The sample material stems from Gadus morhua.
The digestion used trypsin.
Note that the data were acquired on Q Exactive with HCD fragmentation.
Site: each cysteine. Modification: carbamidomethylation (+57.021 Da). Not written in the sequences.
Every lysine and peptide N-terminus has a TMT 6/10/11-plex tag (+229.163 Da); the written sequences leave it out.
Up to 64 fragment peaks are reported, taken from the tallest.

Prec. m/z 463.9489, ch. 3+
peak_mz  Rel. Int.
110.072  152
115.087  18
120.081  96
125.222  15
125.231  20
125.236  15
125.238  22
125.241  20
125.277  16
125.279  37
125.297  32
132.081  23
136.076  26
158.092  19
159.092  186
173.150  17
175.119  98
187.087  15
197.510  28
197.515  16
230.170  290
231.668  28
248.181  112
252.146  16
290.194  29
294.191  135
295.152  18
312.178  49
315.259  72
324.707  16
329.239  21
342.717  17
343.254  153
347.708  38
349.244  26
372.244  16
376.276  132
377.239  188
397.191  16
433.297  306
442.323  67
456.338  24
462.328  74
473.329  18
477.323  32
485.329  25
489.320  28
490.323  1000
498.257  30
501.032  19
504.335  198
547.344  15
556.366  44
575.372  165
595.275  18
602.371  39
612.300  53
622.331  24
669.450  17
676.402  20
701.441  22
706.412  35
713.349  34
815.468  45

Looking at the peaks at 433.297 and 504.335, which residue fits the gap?
Observed 71.038, residue mass 71.037, matched to alanine (A).

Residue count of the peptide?
Number of residues: 9.

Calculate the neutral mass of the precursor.
Take the m/z, subtract 1.00728, multiply what remains by 3, and you get 1388.825 Da.

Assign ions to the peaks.
490.32: b2 | 433.30: y2 | 230.17: cleaved tag | 504.34: y3 | 377.24: b1 | 575.37: y4 | 376.28: y1 | 120.08: immonium F | 462.33: a2 | 815.47: b5 | 706.41: y5 | 349.24: a1 | 397.19: PPMA internal

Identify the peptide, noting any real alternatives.
FIPPMAAGK
Match probability: 0.99

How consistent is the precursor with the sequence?
The mass error is -0.5 ppm, as the calculated m/z is 463.9491.

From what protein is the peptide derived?
Long-chain specific acyl-CoA dehydrogenase, mitochondrial (A0A8C4ZGZ4), residues 167 to 175 (not unique: other genes encoding it, 6).

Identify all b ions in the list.
b1, b2 and b5.